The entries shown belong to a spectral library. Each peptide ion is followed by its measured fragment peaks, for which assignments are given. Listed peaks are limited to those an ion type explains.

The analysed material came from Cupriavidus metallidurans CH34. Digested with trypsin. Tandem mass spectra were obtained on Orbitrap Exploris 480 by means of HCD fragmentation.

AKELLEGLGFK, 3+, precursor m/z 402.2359
- [129.102,1000] y1-H2O
- [130.086,346] y1-NH3
- [143.118,369] internal-GL-CO
- [147.113,829] y1
- [171.113,116] internal-GL
- [177.102,307] internal-GF-CO
- [187.071,54] internal-EG
- [199.180,49] internal-LL-CO
- [200.139,284] b2
- [205.098,63] internal-GF
- [215.138,110] internal-EL-CO
- [225.124,61] internal-EL-H2O
- [227.177,42] internal-LL
- [228.134,240] internal-GLG
- [240.133,61] internal-KE-H2O
- [243.134,207] internal-EL
- [258.143,43] internal-KE
- [276.172,65] y2-H2O
- [294.181,374] y2
- [311.171,171] b3-H2O
- [318.179,40] internal-LGF
- [329.182,270] b3
- [351.202,955] y3
- [353.217,58] internal-KEL-H2O
- [356.219,59] internal-ELL
- [357.175,57] internal-EGLG
- [371.229,111] internal-KEL
- [414.270,105] a4
- [442.267,519] b4
- [464.289,171] y4
- [521.307,728] y5
- [527.356,90] a5
- [555.352,150] b5
- [632.341,349] y6-H2O
- [650.352,356] y6
- [763.435,44] y7
Posterior probability: 99%

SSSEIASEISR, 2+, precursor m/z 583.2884
- [147.077,201] a2
- [157.060,69] b2-H2O
- [157.134,73] internal-IA-CO
- [175.071,156] b2
- [175.119,193] y1
- [185.129,57] internal-IA
- [189.087,82] internal-SE-CO
- [199.071,116] internal-SE-H2O
- [215.140,57] internal-EI-CO
- [217.080,228] internal-SE
- [243.134,70] internal-EI
- [244.092,196] b3-H2O
- [262.151,47] y2
- [286.105,64] internal-SSE-H2O
- [304.113,52] internal-SSE
- [312.156,53] internal-SEI-H2O
- [330.165,42] internal-SEI
- [363.152,62] a4
- [373.138,131] b4-H2O
- [375.234,82] y3
- [391.146,95] b4
- [401.201,47] internal-SEIA
- [504.277,94] y4
- [591.312,362] y5
- [644.340,74] y6-H2O
- [662.346,1000] y6
- [775.428,510] y7
- [904.469,180] y8
- [973.497,32] y9-H2O
- [991.510,214] y9
Posterior probability: 99%

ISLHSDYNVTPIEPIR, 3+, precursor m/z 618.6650
- [158.092,25] y1-NH3
- [173.128,41] a2
- [175.119,160] y1
- [183.149,180] internal-PI-CO
- [199.108,46] internal-TP
- [201.123,59] b2
- [211.143,90] internal-PI
- [217.134,27] b4-H2O^2
- [227.103,67] internal-EP
- [338.182,165] internal-SLH
- [340.186,46] internal-PIE
- [362.721,176] y6^2
- [368.229,99] y3-NH3
- [385.256,233] y3
- [413.245,29] y7^2
- [423.274,44] a4
- [451.267,56] b4
- [465.717,44] b8^2
- [496.289,26] y4-H2O
- [514.299,178] y4
- [538.297,32] b5
- [627.384,163] y5
- [653.325,81] b6
- [707.408,37] y6-NH3
- [724.435,1000] y6
- [788.396,39] a7
- [798.379,29] b7-H2O
- [816.385,99] b7
- [825.487,127] y7
- [902.439,30] a8
- [912.422,32] b8-H2O
- [930.430,338] b8
- [1029.502,74] b9
Posterior probability: 99%